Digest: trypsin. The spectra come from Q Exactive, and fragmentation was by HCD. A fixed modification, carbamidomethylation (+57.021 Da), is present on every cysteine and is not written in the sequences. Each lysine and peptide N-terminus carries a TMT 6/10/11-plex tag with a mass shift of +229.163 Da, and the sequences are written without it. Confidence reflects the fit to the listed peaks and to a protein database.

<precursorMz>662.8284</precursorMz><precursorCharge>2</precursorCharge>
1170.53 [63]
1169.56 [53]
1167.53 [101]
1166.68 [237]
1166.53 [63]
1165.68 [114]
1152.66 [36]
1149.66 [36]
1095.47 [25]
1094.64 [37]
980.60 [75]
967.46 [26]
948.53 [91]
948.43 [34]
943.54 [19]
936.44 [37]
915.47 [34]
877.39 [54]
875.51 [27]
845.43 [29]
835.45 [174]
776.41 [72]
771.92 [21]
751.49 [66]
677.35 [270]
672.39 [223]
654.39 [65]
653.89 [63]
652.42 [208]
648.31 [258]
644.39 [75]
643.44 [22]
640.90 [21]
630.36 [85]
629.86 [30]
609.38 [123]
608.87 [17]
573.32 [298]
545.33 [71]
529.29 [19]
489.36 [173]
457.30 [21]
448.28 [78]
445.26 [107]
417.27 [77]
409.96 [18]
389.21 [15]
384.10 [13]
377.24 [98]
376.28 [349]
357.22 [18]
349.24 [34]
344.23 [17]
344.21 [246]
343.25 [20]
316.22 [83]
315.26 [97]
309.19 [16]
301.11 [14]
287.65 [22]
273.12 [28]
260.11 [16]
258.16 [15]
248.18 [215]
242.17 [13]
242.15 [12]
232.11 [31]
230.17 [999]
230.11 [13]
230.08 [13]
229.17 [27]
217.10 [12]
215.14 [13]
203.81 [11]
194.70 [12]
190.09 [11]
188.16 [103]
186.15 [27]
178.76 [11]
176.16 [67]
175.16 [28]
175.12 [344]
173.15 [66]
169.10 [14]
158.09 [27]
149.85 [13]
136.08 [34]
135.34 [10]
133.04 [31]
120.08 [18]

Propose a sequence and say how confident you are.
FAGGDVCVDR (99%)

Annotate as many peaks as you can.
120.08 [imm. F], 133.04 [imm. C(cam)], 158.09 [y1-NH3], 175.12 [y1], 230.17 [cleaved tag], 273.12 [y2-NH3], 349.24 [a1], 377.24 [b1], 389.21 [y3], 448.28 [b2], 648.31 [y5], 677.35 [b5], 776.41 [b6], 877.39 [y8], 936.44 [b7], 948.43 [y9]
Likely co-fragmented peptide: NTQVYLK (2+, m/z 662.41): 376.28 [y1], 445.26 [b2], 489.36 [y2], 573.32 [b3], 652.42 [y3], 672.39 [b4], 751.49 [y4], 835.45 [b5], 948.53 [b6], 980.60 [y6]